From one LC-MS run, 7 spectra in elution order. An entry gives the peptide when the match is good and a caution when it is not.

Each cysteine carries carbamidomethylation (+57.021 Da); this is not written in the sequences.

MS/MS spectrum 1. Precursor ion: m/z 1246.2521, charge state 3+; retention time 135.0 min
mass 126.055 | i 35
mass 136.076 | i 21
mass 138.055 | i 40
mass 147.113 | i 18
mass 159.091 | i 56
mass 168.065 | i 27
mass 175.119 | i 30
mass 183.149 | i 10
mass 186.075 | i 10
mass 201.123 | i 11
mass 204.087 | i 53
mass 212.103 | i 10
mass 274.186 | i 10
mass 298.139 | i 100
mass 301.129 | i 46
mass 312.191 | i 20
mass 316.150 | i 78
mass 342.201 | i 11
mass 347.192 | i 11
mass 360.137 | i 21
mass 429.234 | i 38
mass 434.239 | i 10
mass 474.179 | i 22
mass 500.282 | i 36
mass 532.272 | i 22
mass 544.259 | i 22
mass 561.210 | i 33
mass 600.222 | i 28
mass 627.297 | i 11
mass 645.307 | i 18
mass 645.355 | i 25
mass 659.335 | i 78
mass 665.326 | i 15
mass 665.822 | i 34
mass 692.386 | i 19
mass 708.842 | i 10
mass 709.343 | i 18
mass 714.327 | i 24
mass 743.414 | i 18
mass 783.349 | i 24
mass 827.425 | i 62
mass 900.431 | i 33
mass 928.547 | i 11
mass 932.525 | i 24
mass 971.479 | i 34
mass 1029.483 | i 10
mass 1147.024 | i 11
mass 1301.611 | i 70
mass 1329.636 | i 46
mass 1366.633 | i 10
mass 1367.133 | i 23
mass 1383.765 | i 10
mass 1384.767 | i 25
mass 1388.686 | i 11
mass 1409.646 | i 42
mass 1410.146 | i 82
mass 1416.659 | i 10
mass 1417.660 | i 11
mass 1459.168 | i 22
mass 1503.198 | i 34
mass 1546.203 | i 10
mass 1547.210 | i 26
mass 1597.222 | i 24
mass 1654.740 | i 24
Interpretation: DSLLDTSSVSEPNVSFVSHCADSNSGDIAVIEEVR isolated at M+1 0.90
Bonds covered: 13 of 34; Precursor neutral mass: 3735.734 Da (M+1 peak)
Labelled peaks: 175.119 -> y1, 274.186 -> y2, 298.139 -> b3-H2O, 316.150 -> b3, 342.201 -> int LLD, 429.234 -> b4, 532.272 -> y4, 544.259 -> b5, 627.297 -> b6-H2O, 645.307 -> b6, 645.355 -> y5, 714.327 -> b7-H2O, 900.431 -> b9-H2O, 928.547 -> y8, 1029.483 -> y19++, 1301.611 -> y24++, 1388.686 -> y13, 1409.646 -> y26++, 1410.146 -> y26++ isotope, 1546.203 -> b30++

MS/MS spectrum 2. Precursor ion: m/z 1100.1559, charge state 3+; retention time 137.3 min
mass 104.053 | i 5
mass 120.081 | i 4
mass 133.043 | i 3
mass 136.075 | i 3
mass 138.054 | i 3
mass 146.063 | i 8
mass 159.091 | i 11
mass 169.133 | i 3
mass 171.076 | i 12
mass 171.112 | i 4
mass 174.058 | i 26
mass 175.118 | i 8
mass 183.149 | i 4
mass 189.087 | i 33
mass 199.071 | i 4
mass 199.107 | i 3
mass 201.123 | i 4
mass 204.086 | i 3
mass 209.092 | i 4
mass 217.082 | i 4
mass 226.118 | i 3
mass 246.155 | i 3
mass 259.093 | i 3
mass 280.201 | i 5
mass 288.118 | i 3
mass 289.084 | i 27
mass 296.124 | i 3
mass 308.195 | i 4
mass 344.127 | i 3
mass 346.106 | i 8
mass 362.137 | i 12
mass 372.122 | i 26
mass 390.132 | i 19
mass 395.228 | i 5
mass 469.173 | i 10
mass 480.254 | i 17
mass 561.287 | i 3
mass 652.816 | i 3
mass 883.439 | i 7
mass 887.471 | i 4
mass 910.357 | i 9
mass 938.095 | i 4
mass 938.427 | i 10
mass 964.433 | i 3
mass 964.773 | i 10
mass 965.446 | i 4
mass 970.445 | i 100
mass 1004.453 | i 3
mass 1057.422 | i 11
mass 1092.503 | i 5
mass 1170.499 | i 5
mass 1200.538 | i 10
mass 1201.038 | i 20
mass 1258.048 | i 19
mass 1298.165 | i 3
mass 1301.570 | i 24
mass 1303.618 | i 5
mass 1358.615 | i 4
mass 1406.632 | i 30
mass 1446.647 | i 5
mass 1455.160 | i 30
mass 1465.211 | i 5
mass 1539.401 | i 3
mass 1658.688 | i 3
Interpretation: (+42.01)-MDTPPLSDSESESDESLVTDRELQDAFSR 0.90
Bonds covered: 12 of 28; Precursor neutral mass: 3297.446 Da
Labelled peaks: 104.053 -> imm. M, 120.081 -> imm. F, 146.063 -> a1, 171.112 -> int TP-CO, 174.058 -> b1, 175.118 -> y1, 189.087 -> int DT-CO, 199.071 -> int DT-H2O, 199.107 -> int TP, 201.123 -> int LS, 217.082 -> int DT, 289.084 -> b2, 308.195 -> int PPL, 362.137 -> a3, 372.122 -> b3-H2O, 390.132 -> b3, 395.228 -> int PPLS, 469.173 -> b4-H2O, 480.254 -> y4, 561.287 -> y9++, 883.439 -> y15++, 970.445 -> y26+++, 1092.503 -> y19++, 1200.538 -> y21++, 1201.038 -> y21++ isotope, 1258.048 -> y22++, 1301.570 -> y23++, 1406.632 -> y25++, 1446.647 -> y26-NH3++, 1455.160 -> y26++

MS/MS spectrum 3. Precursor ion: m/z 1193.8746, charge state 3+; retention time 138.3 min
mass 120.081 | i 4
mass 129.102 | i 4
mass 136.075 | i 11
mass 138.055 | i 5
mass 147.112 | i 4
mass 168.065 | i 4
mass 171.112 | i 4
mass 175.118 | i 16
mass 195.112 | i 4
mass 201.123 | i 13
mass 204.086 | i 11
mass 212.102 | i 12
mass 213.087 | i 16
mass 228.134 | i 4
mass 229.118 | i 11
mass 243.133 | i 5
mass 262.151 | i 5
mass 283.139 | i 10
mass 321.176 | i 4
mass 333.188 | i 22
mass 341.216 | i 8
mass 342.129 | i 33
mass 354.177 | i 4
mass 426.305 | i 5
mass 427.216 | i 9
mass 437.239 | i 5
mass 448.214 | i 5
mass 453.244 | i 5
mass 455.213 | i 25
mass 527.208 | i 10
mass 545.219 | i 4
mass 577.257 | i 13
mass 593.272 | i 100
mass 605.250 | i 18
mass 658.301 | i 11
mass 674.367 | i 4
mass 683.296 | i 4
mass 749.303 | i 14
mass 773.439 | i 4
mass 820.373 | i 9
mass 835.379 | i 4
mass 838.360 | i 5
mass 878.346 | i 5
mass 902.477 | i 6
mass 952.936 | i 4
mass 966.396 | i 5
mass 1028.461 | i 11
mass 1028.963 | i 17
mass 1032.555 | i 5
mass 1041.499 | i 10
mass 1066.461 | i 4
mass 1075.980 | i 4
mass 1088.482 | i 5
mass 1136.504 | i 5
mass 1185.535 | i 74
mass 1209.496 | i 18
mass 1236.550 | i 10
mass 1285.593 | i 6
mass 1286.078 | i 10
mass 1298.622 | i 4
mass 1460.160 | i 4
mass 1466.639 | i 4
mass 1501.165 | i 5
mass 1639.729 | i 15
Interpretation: (+42.01)-LGLGTDEDEVAAEEPSDAVPDEIPPLEGDEDASR 0.90
Bonds covered: 11 of 33; Precursor neutral mass: 3578.602 Da
Labelled peaks: 171.112 -> int GL, 175.118 -> y1, 195.112 -> b2-H2O, 201.123 -> int EV-CO, 213.087 -> int PD, 228.134 -> int GLG, 229.118 -> int EV, 243.133 -> int EI, 262.151 -> y2, 333.188 -> y3, 342.129 -> int PDE, 437.239 -> int EIPP, 448.214 -> y4, 455.213 -> int PDEI, 577.257 -> y5, 593.272 -> y11++, 749.303 -> y7, 820.373 -> y15++, 878.346 -> y8, 1088.482 -> y10, 1185.535 -> y11, 1298.622 -> y12, 1639.729 -> y15

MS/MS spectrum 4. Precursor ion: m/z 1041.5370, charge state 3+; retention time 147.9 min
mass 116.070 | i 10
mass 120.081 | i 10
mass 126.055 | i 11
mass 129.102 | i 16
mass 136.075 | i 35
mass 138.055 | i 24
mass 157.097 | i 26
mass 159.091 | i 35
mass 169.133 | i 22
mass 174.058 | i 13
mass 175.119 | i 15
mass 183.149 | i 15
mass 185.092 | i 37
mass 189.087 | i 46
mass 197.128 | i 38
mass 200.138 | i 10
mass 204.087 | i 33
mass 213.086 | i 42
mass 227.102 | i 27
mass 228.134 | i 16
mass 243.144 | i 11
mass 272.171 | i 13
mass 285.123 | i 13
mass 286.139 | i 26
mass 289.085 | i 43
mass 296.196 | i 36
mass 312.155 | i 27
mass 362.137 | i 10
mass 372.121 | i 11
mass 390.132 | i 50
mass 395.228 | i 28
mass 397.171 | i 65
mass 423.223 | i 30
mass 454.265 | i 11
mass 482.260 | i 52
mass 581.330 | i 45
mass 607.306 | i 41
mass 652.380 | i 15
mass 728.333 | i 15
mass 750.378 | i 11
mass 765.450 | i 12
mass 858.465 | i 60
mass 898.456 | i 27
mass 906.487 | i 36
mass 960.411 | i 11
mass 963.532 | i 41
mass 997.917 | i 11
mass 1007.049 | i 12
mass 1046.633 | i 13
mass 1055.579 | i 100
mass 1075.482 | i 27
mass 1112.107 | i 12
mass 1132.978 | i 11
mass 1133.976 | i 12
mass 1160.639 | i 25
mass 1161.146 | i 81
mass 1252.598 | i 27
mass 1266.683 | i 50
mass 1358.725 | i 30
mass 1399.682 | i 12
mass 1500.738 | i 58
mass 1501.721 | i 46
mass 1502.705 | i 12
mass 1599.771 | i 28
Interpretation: (+43.01)-M(+15.99)DTPSPDPLPSPLPGEEEKPLALSPPVPR 0.90
Bonds covered: 13 of 28; Precursor neutral mass: 3121.589 Da
Labelled peaks: 175.119 -> y1, 272.171 -> y2, 286.139 -> int TPS, 395.228 -> int PLPS, 397.171 -> int PSPD, 423.223 -> int PDPL, 607.306 -> int PSPDPL, 652.380 -> y6, 765.450 -> y7, 858.465 -> y16++, 906.487 -> y17-NH3++, 963.532 -> y18++, 1007.049 -> y19++, 1046.633 -> y10, 1055.579 -> y20++, 1112.107 -> y21++, 1160.639 -> y22++, 1266.683 -> y24++, 1358.725 -> y26++

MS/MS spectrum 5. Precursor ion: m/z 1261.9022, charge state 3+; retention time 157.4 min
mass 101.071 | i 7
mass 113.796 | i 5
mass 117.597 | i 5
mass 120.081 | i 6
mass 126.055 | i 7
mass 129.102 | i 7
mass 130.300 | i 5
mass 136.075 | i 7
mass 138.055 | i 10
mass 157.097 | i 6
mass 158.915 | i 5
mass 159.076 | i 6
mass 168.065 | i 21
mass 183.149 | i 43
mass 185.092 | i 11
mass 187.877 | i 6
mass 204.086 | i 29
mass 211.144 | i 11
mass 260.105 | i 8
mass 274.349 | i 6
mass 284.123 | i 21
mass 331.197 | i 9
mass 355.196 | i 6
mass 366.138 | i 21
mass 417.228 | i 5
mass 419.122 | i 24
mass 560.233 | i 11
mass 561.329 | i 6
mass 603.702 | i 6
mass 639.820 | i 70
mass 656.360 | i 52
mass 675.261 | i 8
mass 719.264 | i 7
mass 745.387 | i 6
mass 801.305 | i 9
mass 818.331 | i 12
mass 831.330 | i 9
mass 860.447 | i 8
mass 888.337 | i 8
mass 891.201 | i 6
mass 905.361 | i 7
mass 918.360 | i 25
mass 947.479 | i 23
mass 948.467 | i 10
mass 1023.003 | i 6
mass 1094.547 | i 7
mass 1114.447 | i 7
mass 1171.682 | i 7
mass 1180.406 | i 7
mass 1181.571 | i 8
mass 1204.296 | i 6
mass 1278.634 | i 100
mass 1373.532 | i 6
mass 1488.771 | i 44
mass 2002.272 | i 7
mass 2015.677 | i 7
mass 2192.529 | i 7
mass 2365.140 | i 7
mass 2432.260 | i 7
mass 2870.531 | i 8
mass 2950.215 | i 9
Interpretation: VCEENSVSPIGCNSSDPADFEPIPSFSGFPLDSPK isolated at M+1 0.90
Bonds covered: 12 of 34; Precursor neutral mass: 3782.685 Da (M+1 peak)
Labelled peaks: 120.081 -> imm. F, 129.102 -> y1-H2O, 157.097 -> y3-H2O++, 183.149 -> int PI-CO, 185.092 -> int SP, 211.144 -> int PI, 260.105 -> b2, 284.123 -> int DPA, 331.197 -> y3, 355.196 -> int SPIG, 419.122 -> int CEE, 560.233 -> int PADFE, 639.820 -> y12++, 656.360 -> y6, 719.264 -> b6, 801.305 -> b7-NH3, 818.331 -> b7, 860.447 -> y8, 888.337 -> b8-NH3, 905.361 -> b8, 947.479 -> y9, 1094.547 -> y10, 1181.571 -> y11, 1278.634 -> y12, 1488.771 -> y14

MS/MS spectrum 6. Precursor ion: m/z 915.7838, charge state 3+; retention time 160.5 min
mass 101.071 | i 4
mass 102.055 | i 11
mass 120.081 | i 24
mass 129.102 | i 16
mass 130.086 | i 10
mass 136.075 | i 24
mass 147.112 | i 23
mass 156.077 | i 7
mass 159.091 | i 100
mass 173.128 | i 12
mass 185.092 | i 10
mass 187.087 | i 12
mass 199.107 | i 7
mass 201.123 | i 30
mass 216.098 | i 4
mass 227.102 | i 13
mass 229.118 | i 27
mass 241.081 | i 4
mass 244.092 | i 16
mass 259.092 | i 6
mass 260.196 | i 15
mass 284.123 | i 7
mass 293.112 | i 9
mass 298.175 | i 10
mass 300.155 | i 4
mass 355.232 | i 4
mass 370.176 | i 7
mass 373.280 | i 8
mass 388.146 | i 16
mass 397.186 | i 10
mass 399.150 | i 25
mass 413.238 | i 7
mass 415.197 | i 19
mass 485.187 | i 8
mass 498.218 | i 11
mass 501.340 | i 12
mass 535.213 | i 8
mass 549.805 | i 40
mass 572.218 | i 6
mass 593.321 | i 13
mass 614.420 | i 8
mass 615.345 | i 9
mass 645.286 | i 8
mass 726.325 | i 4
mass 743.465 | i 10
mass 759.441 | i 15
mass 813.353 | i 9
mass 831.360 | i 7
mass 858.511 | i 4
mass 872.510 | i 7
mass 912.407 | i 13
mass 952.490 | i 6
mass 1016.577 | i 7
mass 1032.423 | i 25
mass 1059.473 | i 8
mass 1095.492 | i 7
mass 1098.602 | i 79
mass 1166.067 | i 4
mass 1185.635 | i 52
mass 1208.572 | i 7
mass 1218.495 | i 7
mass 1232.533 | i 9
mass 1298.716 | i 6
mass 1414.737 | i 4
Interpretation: EVWPEGDVFGSQDISPEEEIQLLK isolated at M+1 0.90
Bonds covered: 14 of 23; Precursor neutral mass: 2744.330 Da (M+1 peak)
Labelled peaks: 101.071 -> imm. Q, 102.055 -> a1, 120.081 -> imm. F, 129.102 -> y1-H2O, 130.086 -> y1-NH3, 147.112 -> y1, 159.091 -> imm. W, 185.092 -> int SP, 199.107 -> int PE-CO, 201.123 -> a2, 216.098 -> int SQ, 227.102 -> int PE, 229.118 -> b2, 241.081 -> int EE-H2O, 244.092 -> int QD, 259.092 -> int EE, 260.196 -> y2, 284.123 -> int PEG, 298.175 -> int ISP, 355.232 -> int IQL, 373.280 -> y3, 388.146 -> int GSQD, 397.186 -> b3-H2O, 399.150 -> int PEGD, 415.197 -> b3, 485.187 -> int PEEE, 498.218 -> int PEGDV, 501.340 -> y4, 549.805 -> y9++, 593.321 -> y10++, 614.420 -> y5, 645.286 -> int PEGDVF, 726.325 -> int PEEEIQ, 743.465 -> y6, 872.510 -> y7, 912.407 -> b8, 1059.473 -> b9, 1098.602 -> y9, 1185.635 -> y10, 1298.716 -> y11

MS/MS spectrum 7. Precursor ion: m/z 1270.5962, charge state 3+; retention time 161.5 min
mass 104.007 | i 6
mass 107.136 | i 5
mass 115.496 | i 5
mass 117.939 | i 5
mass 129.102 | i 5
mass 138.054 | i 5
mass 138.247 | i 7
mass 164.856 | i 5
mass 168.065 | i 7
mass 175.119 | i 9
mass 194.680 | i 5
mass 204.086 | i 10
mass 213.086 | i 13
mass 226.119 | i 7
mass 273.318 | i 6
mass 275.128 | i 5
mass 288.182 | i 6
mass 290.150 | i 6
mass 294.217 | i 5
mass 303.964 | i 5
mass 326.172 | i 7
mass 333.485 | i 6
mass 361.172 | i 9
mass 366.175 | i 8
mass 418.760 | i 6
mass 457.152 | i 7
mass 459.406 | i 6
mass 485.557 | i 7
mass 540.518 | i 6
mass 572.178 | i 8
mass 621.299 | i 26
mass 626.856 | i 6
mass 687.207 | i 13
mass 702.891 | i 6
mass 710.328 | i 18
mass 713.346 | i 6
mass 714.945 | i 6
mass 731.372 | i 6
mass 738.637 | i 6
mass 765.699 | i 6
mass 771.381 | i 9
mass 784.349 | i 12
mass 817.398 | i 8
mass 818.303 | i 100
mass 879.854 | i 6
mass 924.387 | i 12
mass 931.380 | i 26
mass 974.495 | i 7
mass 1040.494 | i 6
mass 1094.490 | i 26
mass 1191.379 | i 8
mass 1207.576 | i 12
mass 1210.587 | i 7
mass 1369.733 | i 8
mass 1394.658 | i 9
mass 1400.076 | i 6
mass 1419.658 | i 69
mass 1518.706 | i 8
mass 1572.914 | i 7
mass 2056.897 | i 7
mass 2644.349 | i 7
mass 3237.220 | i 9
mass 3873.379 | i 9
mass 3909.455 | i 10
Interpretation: SSQNSLLSDGFGSNVGEDPQGTLVPDLGLGMDGPYER isolated at M+1 0.60
Precursor neutral mass: 3808.767 Da (M+1 peak)
Labelled peaks: 175.119 -> y1, 326.172 -> int PDL, 621.299 -> y5, 710.328 -> y13++, 713.346 -> b7-NH3, 817.398 -> b8, 924.387 -> y8, 1094.490 -> y10, 1207.576 -> y11, 1419.658 -> y13, 1518.706 -> y14

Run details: Organism of origin: Homo sapiens. Sample conditions: method: strong cation exchange fractionation; extract: strong cation exchange peptide fraction; fraction: SCX fraction 3. Peptides were produced with trypsin as the protease. Fragment ions were generated by HCD.